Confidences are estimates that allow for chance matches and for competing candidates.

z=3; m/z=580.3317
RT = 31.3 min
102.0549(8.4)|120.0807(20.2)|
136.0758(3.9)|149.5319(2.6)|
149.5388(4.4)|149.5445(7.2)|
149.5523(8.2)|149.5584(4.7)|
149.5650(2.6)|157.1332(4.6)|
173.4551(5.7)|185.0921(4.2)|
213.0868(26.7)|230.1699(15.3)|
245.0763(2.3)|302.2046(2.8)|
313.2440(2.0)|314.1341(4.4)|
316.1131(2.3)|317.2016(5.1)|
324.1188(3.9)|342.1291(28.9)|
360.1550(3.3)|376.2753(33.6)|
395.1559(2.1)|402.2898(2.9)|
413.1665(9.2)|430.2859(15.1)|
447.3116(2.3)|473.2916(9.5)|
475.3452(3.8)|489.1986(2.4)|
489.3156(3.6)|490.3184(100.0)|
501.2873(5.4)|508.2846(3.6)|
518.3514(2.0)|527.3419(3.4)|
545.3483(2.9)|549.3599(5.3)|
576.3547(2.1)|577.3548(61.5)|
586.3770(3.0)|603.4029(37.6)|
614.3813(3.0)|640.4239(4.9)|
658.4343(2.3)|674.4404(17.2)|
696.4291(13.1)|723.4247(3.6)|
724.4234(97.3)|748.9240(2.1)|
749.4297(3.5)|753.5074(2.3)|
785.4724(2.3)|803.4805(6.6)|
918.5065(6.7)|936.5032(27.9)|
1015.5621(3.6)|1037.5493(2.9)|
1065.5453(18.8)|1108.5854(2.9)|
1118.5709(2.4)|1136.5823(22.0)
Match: [TMT6plex]-SLFFPDEAINK[TMT6plex]
Certainty: 99%
Molecular formula: C76[13C]8H129N15[15N]2O22
Matched intensity: 86%
Cleavages seen: 10 of 10
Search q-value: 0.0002
Source protein: Glutamate--cysteine ligase catalytic subunit (GCLC, P48506)
Protein positions: 172-182
Species: Homo sapiens
Stretches of unproven order: none
What each peak is: imm E = 102.0549, imm F = 120.0807, int. PD-CO = 185.0921, int. PD = 213.0868, cleaved tag = 230.1699, int. DE = 245.0763, y3++ = 302.2046, int. DEA = 316.1131, b1 = 317.2016, int. PDE-H2O = 324.1188, int. PDE = 342.1291, int. FPD = 360.1550, y1 = 376.2753, a2 = 402.2898, int. PDEA = 413.1665, b2 = 430.2859, y2-NH3 = 473.2916, int. FPDE = 489.1986, y2 = 490.3184, y7++ = 508.2846, a3 = 549.3599, b3 = 577.3548, y3-NH3 = 586.3770, y3 = 603.4029, y4 = 674.4404, a4 = 696.4291, b4 = 724.4234, y5-H2O = 785.4724, y5 = 803.4805, y6 = 918.5065, b6 = 936.5032, y7 = 1015.5621, a7 = 1037.5493, b7 = 1065.5453, a8 = 1108.5854, b8-H2O = 1118.5709, b8 = 1136.5823

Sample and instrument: Species sampled: Homo sapiens. Recorded for this sample: material: sperm from semen; clinical group: normal. The digesting enzyme was trypsin. The fragmentation method was HCD, and the measurements were made on Orbitrap Fusion.